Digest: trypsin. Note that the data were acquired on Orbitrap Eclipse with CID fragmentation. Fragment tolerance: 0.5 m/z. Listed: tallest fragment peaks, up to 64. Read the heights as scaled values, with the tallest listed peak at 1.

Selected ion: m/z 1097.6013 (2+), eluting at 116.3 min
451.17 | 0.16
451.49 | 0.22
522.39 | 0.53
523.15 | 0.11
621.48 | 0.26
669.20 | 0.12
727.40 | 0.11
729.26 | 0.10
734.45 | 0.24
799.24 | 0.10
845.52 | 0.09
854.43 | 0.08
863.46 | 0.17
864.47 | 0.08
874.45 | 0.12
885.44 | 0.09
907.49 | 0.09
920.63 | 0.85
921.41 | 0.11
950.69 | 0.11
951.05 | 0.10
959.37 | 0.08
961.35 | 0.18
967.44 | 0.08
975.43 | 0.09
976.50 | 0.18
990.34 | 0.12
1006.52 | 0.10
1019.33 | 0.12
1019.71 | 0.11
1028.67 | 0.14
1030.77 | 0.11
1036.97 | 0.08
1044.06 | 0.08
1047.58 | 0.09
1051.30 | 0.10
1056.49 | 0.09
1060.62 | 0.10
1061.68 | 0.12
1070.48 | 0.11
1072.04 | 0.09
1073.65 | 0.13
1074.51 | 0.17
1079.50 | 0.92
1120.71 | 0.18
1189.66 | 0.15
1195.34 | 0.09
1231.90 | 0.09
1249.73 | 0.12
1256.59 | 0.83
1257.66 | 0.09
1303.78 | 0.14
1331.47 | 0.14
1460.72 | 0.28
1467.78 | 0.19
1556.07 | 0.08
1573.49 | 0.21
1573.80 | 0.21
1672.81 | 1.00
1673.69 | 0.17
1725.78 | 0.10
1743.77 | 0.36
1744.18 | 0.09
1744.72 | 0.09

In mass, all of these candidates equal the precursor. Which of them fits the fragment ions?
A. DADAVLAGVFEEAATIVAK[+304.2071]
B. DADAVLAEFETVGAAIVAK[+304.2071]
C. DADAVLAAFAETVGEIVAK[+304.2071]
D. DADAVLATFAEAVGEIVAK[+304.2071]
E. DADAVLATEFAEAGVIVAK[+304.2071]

C fits best. The number of matched b and y ions is 9 for A, 9 for B, 18 for C, 13 for D and 9 for E.

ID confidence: 0.99
Matched peaks:
451.49 → y1
522.39 → y2
621.48 → y3
727.40 → b8
734.45 → y4
845.52 → y5-H2O
863.46 → y5
864.47 → y5 isotope
874.45 → b9
920.63 → y6
1019.71 → y7
1056.49 → b11-H2O
1074.51 → b11
1120.71 → y8
1249.73 → y9
1256.59 → b13-H2O
1257.66 → b13-H2O isotope
1303.78 → y10-NH3 or a14
1331.47 → b14
1460.72 → b15
1467.78 → y11
1573.80 → b16
1672.81 → b17
1673.69 → b17 isotope
1725.78 → b18-H2O
1743.77 → b18